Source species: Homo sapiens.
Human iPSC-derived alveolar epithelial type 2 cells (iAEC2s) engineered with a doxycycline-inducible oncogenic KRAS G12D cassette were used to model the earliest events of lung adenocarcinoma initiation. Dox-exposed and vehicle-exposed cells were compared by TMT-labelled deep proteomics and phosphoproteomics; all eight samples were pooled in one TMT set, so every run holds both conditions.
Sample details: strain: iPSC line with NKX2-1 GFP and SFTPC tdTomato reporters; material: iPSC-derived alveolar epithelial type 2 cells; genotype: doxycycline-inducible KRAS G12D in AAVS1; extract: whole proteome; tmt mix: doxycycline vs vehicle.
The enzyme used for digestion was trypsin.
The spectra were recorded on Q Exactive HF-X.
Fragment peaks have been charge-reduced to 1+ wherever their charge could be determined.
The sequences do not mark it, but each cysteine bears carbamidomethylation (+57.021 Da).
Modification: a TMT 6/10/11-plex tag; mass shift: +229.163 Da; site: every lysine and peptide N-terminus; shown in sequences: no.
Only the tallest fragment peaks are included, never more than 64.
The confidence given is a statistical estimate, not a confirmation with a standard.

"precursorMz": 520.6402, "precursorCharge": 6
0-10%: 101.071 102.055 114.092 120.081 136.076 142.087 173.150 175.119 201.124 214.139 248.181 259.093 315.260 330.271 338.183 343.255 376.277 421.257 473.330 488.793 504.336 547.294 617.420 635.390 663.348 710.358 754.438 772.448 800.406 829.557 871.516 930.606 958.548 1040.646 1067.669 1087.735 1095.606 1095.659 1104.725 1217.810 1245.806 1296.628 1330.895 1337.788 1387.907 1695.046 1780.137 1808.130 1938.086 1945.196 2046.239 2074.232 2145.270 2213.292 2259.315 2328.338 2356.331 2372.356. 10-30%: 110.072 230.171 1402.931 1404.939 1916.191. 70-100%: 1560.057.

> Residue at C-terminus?
Lysine, written K.

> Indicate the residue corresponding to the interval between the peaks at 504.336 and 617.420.
Gap of 113.084 observed, consistent with residue mass 113.084 for leucine or isoleucine (L/I).

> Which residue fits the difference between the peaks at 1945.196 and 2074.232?
Subtraction gives 129.036, which matches the residue mass of glutamate (E) (129.043).

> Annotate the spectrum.
376.277 is y1 +K, 504.336 is y2 +Q, 617.420 is y3 +L, 829.557 is b3 +KLE, 1095.659 is b5 +EH, 1337.788 is b7 +LE, 1695.046 is b8 +K, 1808.130 is b9 +L, 1945.196 is b10 +H, 2074.232 is b11 +E, 2145.270 is b12 +A, 2259.315 is b13 +N, 2356.331 is b14-NH3, 1067.669 is a5, 1780.137 is a9, 2046.239 is a11, 101.071 is imm. Q, 102.055 is imm. E, 110.072 is imm. H, 230.171 is intact tag

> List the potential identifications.
1. KLEEHLEKLHEANNELQK [98%]

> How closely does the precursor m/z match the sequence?
The calculated value is m/z 520.6399, and the resulting error is +0.6 ppm.